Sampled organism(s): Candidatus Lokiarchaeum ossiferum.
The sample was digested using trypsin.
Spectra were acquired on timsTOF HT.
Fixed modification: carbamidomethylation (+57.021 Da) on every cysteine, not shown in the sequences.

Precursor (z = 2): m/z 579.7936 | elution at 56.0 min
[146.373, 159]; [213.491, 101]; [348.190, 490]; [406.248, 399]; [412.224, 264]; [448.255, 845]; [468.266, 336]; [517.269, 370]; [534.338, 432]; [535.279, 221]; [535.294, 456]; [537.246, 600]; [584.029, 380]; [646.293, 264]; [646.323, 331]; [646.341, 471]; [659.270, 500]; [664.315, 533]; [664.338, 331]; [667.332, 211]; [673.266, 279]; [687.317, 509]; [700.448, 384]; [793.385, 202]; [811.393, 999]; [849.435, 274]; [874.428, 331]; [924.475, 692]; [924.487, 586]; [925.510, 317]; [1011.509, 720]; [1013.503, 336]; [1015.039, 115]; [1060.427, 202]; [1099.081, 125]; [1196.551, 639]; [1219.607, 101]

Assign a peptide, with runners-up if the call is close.
FSIFESPFGK
Estimated probability: 0.99

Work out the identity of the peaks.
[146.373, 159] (unassigned); [213.491, 101] (unassigned); [348.190, 490] (b3); [406.248, 399] (unassigned); [412.224, 264] (unassigned); [448.255, 845] (y4); [468.266, 336] (unassigned); [517.269, 370] (y5-H2O); [534.338, 432] (unassigned); [535.279, 221] (unassigned); [535.294, 456] (y5); [537.246, 600] (unassigned); [584.029, 380] (unassigned); [646.293, 264] (unassigned); [646.323, 331] (y6-H2O); [646.341, 471] (unassigned); [659.270, 500] (unassigned); [664.315, 533] (unassigned); [664.338, 331] (y6); [667.332, 211] (unassigned); [673.266, 279] (unassigned); [687.317, 509] (unassigned); [700.448, 384] (unassigned); [793.385, 202] (y7-H2O); [811.393, 999] (y7); [849.435, 274] (unassigned); [874.428, 331] (unassigned); [924.475, 692] (unassigned); [924.487, 586] (y8); [925.510, 317] (unassigned); [1011.509, 720] (y9); [1013.503, 336] (unassigned); [1015.039, 115] (unassigned); [1060.427, 202] (unassigned); [1099.081, 125] (unassigned); [1196.551, 639] (unassigned); [1219.607, 101] (unassigned)